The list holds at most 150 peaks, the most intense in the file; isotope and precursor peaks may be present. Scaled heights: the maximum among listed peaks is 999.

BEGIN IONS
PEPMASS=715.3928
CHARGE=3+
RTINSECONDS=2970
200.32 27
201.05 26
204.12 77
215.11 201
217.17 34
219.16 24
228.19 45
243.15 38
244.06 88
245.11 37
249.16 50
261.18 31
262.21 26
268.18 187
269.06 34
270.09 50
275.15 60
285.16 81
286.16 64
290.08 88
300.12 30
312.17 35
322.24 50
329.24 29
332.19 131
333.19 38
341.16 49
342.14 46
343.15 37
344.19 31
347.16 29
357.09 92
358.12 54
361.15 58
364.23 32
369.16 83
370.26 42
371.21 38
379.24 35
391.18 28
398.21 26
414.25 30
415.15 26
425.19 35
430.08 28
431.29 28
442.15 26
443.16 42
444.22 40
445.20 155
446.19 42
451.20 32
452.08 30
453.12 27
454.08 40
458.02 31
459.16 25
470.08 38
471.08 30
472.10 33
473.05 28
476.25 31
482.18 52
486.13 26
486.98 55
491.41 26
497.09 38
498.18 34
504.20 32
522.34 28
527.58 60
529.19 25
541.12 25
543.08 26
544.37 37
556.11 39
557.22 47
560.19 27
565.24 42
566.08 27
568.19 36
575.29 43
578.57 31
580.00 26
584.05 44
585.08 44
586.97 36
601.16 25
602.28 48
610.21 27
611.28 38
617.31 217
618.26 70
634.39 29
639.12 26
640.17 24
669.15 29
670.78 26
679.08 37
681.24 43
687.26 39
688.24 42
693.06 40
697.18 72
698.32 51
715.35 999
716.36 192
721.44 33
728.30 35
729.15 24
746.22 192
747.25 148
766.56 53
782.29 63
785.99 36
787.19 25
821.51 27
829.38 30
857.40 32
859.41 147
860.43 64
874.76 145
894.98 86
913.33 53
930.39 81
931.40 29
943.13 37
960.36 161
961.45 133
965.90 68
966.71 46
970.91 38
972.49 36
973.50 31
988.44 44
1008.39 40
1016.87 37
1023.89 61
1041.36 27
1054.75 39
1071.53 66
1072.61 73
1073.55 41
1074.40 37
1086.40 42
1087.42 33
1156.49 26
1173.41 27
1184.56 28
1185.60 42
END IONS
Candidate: LTAAFAKPGDVLTLEGDLGAGK (99%)
Calculated monoisotopic mass: 2143.1525 Da | Precursor mass error: +1.9 ppm | Matched intensity: 26% | Measured neutral mass: 2143.157 Da
Marked peaks: 204.12 y2, 275.15 y3, 332.19 y4, 445.20 y5, 560.19 y6, 617.31 y7, 746.22 y8, 859.41 y9, 960.36 y10, 586.97 y12^2, 721.44 y15^2, 894.98 y18^2, 930.39 y19^2, 965.90 y20^2, 215.11 b2, 357.09 b4, 504.20 b5, 575.29 b6, 857.40 b9, 972.49 b10, 1071.53 b11, 1184.56 b12, 728.30 y8-H2O, 557.22 b6-H2O, 446.19 y5 iso1, 618.26 y7 iso1, 860.43 y9 iso1

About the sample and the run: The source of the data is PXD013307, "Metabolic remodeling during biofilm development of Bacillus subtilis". Species of origin: Bacillus subtilis subsp. subtilis NCIB 3610 = ATCC 6051 = DSM 10. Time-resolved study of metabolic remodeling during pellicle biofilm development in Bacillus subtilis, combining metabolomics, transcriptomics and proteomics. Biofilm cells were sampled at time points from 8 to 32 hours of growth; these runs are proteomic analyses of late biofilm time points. Recorded for this sample: strain: NCIB 3610; material: pellicle biofilm cells; time: 32 h. Enzyme used for proteolysis: trypsin. Precursors were fragmented using HCD. Expect fragment mass errors of up to 0.5 m/z.